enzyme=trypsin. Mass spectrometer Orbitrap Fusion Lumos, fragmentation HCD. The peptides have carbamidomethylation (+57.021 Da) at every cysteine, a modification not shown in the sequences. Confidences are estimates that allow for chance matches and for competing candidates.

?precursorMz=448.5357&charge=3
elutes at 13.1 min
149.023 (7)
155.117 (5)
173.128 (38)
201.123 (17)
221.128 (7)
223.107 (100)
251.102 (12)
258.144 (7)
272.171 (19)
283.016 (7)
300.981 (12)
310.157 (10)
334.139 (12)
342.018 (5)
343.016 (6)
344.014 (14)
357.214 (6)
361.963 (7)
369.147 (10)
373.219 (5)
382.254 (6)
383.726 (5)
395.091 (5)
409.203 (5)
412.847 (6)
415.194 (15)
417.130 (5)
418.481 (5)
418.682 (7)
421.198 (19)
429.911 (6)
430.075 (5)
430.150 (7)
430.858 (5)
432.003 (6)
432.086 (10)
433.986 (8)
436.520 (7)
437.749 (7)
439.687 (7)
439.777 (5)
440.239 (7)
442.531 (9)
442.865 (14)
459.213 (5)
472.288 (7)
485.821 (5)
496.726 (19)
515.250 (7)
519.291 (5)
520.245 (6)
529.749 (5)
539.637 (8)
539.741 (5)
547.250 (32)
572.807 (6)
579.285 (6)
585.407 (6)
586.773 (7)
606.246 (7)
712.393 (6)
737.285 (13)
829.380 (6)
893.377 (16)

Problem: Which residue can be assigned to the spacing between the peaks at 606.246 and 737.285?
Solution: For a gap of 131.039, the match is methionine (M), with residue mass 131.040.

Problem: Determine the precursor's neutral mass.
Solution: Result 1342.585 Da; calc: (m/z − 1.00728) × 3.

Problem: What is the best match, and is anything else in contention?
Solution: SYTVGVMM[Oxidation]M[Oxidation]HR 95%

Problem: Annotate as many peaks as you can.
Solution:
- y3, 459.213
- y4, 606.246
- y5, 737.285
- y5^2, 369.147
- y6^2, 418.682
- y7, 893.377
- y8^2, 496.726
- y9^2, 547.250
- b2, 251.102
- y7-64, 829.380
- y9-64^2, 515.250
- b3-18, 334.139
- a2, 223.107
- precursor-18^3, 442.531
- int(TVG), 258.144
- int(TVGV), 357.214
- precursor-18^3 isotope, 442.865

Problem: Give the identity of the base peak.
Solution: m/z: 223.107 | Ion: a2 | Description: the first 2 residues (SY), charge 1+, minus CO

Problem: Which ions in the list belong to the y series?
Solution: y3, y4, y5, y6, y7, y8 and y9.

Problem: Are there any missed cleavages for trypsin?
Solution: Missed cleavages: none.

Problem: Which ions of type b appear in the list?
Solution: b2.